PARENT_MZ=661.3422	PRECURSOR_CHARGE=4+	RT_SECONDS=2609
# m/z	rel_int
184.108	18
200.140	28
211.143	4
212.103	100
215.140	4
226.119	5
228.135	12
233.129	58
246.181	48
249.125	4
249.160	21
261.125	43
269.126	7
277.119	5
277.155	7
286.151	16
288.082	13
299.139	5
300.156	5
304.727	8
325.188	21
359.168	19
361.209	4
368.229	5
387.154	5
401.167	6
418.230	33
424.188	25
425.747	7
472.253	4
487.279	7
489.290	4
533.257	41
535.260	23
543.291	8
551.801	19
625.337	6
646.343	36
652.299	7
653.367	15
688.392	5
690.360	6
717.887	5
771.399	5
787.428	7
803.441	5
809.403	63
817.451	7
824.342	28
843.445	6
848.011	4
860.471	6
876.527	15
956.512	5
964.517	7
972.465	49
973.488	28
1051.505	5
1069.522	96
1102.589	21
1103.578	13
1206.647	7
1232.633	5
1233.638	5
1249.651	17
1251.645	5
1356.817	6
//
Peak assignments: 212.10 = PN internal | 1069.52 = y9 | 809.40 = y7 | 233.13 = PY-CO internal | 972.47 = y8 | 246.18 = y2 | 261.13 = PY internal | 533.26 = y5 | 646.34 = y6 | 418.23 = y4 | 200.14 = NL-CO internal | 424.19 = PYY internal | 535.26 = y9(2+) | 249.16 = YI-CO internal | 1102.59 = b9 | 325.19 = b8(3+) | 551.80 = b9(2+) | 184.11 = PN-CO internal | 1249.65 = b10 | 286.15 = b2 | 288.08 = DGD internal | 228.14 = NL internal | 543.29 = b9-NH3(2+) | 487.28 = b8(2+) | 277.16 = YI internal | 652.30 = PYYID internal | 269.13 = b2-NH3 | 787.43 = b13(2+) | 843.45 = b7-NH3 | 401.17 = IDGD internal | 690.36 = b5 | 860.47 = b7 | 625.34 = b10(2+) | 387.15 = DGDV internal | 300.16 = ELG internal | 1051.51 = y9-H2O | 956.51 = b8-NH3 | 1233.64 = b10-NH3 M+1 | 803.44 = b6 | 1232.63 = b10-NH3 | 277.12 = FE internal | 249.13 = FE-CO internal | 472.25 = FPNL internal | 361.21 = y3 | 211.14 = LP internal
Proposed sequence: [Carbamyl]-NKKFELGLEFPNLPYYIDGDVK
Assignment confidence: 50%
Also possible: NK[Carbamyl]KFELGLEFPNLPYYIDGDVK (30%)
The peaks do not settle the modification site.

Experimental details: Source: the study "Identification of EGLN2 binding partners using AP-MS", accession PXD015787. Source species: Homo sapiens. The sample: material: cell lysate GST pull-down; extract: GST affinity purification, tryptic peptides. The peptides result from digestion with trypsin. Tandem mass spectra were obtained on Q Exactive by means of HCD fragmentation.